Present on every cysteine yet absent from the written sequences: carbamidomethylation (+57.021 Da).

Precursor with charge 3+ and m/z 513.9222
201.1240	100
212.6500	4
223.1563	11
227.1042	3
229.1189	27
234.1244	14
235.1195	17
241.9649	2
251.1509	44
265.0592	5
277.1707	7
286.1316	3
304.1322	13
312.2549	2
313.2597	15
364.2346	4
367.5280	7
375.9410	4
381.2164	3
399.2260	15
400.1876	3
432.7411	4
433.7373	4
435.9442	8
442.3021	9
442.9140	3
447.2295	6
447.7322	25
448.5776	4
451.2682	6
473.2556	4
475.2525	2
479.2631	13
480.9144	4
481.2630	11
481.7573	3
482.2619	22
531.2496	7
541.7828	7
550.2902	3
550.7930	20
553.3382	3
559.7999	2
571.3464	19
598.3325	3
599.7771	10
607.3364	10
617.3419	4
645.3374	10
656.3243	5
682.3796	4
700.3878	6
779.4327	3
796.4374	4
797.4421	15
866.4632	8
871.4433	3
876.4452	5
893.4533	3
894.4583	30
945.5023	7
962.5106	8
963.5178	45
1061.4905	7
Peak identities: y(2) +K[+4.0251]R[+6.0201] = 313.2597, y(3) +E = 442.3021, y(4) +E = 571.3464, y(5) +E = 700.3878, y(6) +P = 797.4421, y(6)++ = 399.2260, y(8) +PS[+79.9663] = 1061.4905, y(8)++ = 531.2496, y(9)++ +H = 599.7771, y(9)+++ = 400.1876, y(10)++ +L = 656.3243, b(2) +DL = 229.1189, b(4) +LH = 479.2631, y(3)-H2O++ = 212.6500, y(4)-H2O = 553.3382, y(4)-H2O++ = 277.1707, y(5)-H2O = 682.3796, y(6)-H2O = 779.4327, y(7)-H3PO4 = 866.4632, y(7)-H3PO4++ = 433.7373, y(8)-H3PO4 = 963.5178, y(8)-H3PO4++ = 482.2619, y(9)-H3PO4++ = 550.7930, y(10)-H3PO4++ = 607.3364, b(6)-H3PO4 = 645.3374, a(2) = 201.1240, a(4) = 451.2682, precursor-H3PO4+++ = 481.2630, int(LH-CO) = 223.1563, int(PE) = 227.1042, int(HP) = 235.1195, int(LH) = 251.1509, int(PS[+79.9663]) = 265.0592, int(LLH) = 364.2346
Assignment: DLLHPS[+79.9663]PEEEK[+4.0251]R[+6.0201] (99%)
Elemental formula: C56[13C]6H97[2H]4N18O25P
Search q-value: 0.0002
Protein: Small ribosomal subunit protein eS27 (RPS27, P42677)
Organism: Homo sapiens
Observed mass: 1538.745 Da
Residues whose order the peaks leave open: D1-L2, P5-S6, K11-R12

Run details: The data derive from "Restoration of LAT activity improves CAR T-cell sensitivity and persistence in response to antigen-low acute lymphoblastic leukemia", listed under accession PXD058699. Taxon: Homo sapiens. Sample details: strain: Jurkat (CD22BBz CAR clone) co-incubated with NALM6; material: cells; time: 15 min co-incubation; extract: phosphopeptides (TiO2 and Fe-NTA enrichment); fraction: high pH fraction 11. The sample was digested using trypsin. Which instrument and fragmentation? Q Exactive HF-X and HCD.